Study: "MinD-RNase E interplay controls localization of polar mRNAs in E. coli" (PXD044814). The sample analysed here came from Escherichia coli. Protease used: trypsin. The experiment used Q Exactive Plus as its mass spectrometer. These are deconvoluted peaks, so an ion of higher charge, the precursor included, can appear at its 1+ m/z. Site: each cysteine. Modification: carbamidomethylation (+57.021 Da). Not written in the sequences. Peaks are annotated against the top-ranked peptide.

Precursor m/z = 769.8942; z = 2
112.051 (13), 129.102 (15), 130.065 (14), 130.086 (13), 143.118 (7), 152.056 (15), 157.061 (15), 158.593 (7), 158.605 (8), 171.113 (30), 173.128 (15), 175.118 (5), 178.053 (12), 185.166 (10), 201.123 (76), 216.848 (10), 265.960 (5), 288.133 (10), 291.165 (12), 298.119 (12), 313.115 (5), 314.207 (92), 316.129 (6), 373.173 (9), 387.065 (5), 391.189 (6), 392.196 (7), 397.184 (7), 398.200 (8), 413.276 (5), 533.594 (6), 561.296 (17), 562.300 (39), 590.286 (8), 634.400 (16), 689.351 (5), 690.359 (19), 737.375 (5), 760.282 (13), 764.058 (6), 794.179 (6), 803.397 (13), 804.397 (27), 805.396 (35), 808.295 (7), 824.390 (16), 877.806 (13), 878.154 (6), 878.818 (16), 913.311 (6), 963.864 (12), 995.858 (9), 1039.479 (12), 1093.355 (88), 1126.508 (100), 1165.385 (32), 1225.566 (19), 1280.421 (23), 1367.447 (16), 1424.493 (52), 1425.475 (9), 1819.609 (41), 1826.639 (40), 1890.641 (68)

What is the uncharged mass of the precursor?
By the relation M = (m/z − 1.00728) × 2, M is 1537.774 Da.

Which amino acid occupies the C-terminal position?
Lysine, i.e. K.

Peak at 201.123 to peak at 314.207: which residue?
The observed gap, 113.084, agrees with the residue mass of leucine or isoleucine (L/I), 113.084.

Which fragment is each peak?
1126.508  y11
314.207  b3
201.123  b2
1225.566  y12
824.390  y8
173.128  a2
129.102  y1-18
130.086  y1-17
1039.479  y10
291.165  y3
590.286  y6
413.276  b4

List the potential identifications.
{"SLLVSSQSFNNASGK": "very high, 99%"}

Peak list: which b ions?
b2, b3 and b4.